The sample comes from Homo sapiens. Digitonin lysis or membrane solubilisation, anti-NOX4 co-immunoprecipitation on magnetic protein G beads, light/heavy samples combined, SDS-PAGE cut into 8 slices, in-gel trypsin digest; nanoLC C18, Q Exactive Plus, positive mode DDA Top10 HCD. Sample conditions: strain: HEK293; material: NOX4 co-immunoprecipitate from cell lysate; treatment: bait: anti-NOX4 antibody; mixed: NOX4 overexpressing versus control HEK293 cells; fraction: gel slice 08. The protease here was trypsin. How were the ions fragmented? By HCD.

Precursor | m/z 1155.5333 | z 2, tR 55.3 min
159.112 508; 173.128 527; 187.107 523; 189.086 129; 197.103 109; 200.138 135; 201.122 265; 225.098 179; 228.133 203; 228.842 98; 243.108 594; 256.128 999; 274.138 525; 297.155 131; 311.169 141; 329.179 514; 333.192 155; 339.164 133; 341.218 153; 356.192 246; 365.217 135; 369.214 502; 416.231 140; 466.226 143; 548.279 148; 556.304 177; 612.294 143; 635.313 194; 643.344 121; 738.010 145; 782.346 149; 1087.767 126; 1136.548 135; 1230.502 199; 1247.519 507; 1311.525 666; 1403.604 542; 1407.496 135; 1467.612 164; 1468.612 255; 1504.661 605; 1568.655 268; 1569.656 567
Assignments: 333.192 is y2 +WK; 548.279 is y4 +NT; 635.313 is y5 +S; 782.346 is y6 +M(+15.99); 1311.525 is y11; 1467.612 is y13 +GV; 1568.655 is y14 +T; 187.107 is b2 +SV; 274.138 is b3 +S; 416.231 is y3-H2O; 1247.519 is y11-CH4SO; 1403.604 is y13-CH4SO; 1504.661 is y14-CH4SO; 256.128 is b3-H2O; 369.214 is b4-H2O; 612.294 is b6-NH3; 159.112 is a2; 173.128 is internal SI-CO; 200.138 is internal NI-CO; 201.122 is internal SI; 228.133 is internal NI; 243.108 is internal QN; 311.169 is internal SIQ-H2O; 329.179 is internal SIQ; 356.192 is internal IQN; 1468.612 is y13 isotope
Best match: SVSIQNITGVGNDENM(+15.99)SNTWK (90%)
Calculated mass: 2309.0594 Da
Matched intensity: 77%
Precursor neutral mass: 2309.052 Da